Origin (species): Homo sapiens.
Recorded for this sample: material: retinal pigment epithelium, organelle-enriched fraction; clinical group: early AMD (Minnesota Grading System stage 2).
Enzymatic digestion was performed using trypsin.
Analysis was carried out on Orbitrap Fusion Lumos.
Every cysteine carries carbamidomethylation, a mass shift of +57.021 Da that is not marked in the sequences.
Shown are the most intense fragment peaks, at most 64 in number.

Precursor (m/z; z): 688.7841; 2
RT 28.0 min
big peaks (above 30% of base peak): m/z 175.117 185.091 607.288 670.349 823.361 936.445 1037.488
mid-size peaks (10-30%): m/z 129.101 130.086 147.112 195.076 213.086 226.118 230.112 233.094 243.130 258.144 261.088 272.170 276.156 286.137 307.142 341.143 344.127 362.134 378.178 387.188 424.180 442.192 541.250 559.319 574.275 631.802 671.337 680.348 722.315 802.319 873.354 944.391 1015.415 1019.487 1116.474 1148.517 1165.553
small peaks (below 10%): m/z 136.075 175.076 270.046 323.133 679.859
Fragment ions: 147.112: y1, 307.142: y2, 378.178: y3, 802.319: y6, 873.354: y7, 944.391: y8, 1015.415: y9, 1116.474: y10, 261.088: b2, 362.134: b3, 129.101: y1-H2O, 130.086: y1-NH3, 344.127: b3-H2O, 233.094: a2, 136.075: immonium Y
Best hit: METAAATCYACK (99%)
Molecular formula: C55H89N15O20S3; Theoretical neutral mass: 1375.5570 Da; Mass error: -2.5 ppm; Matched intensity: 23%; Organism: Homo sapiens; Precursor neutral mass: 1375.554 Da; Order not shown by the fragments: M1-E2, T7-Y9
Probable co-eluting peptide: DPQTLTDTTEEK/2 at m/z 689.32, with 213.086: b2, 276.156: y2, 341.143: b3, 442.192: b4, 607.288: y5, 722.315: y6, 823.361: y7, 936.445: y8, 1037.488: y9, 1165.553: y10